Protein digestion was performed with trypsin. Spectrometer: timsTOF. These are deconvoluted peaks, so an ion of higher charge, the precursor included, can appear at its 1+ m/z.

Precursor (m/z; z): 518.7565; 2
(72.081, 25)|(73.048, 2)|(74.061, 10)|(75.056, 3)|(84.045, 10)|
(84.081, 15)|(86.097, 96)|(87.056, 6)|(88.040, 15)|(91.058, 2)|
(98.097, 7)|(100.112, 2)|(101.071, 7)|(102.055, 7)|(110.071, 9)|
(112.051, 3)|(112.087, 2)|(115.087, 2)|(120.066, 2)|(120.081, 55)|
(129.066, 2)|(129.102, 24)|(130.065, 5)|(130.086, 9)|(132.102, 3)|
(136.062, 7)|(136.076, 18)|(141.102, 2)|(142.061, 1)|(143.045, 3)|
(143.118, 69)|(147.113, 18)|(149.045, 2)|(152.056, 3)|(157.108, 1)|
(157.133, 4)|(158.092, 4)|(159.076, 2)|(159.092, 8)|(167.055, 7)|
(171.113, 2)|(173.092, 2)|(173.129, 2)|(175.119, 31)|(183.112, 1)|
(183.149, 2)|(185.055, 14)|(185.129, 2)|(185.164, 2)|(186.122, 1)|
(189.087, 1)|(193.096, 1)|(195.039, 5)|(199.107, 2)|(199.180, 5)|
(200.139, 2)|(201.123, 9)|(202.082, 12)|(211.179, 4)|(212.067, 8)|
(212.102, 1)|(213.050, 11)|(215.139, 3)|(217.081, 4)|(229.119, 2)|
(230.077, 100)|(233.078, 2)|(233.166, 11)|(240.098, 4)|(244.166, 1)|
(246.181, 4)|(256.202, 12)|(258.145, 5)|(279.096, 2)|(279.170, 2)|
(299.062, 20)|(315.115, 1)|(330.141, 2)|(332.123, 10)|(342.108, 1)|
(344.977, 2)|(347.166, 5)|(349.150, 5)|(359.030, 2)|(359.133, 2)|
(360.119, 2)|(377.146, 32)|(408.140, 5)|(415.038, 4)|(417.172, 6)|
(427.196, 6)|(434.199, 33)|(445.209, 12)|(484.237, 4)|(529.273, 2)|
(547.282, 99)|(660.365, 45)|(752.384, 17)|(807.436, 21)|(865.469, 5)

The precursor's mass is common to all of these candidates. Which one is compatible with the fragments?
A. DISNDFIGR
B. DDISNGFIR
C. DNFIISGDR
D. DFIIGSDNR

C fits best.

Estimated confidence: near certain, 99%
Peak annotations: 86.097 immonium L/I, 87.056 immonium N, 88.040 a1, 112.087 immonium R-NH3, 120.081 immonium F, 157.108 y1-H2O, 158.092 y1-NH3, 173.129 internal IS-CO, 175.119 y1, 183.112 internal IS-H2O, 201.123 internal IS, 202.082 a2, 212.067 b2-H2O, 213.050 b2-NH3, 230.077 b2, 258.145 internal ISG, 330.141 y3-NH3, 347.166 y3, 349.150 a3, 359.133 b3-H2O, 360.119 b3-NH3, 377.146 b3, 417.172 y4-NH3, 434.199 y4, 529.273 y5-H2O, 547.282 y5, 660.365 y6, 807.436 y7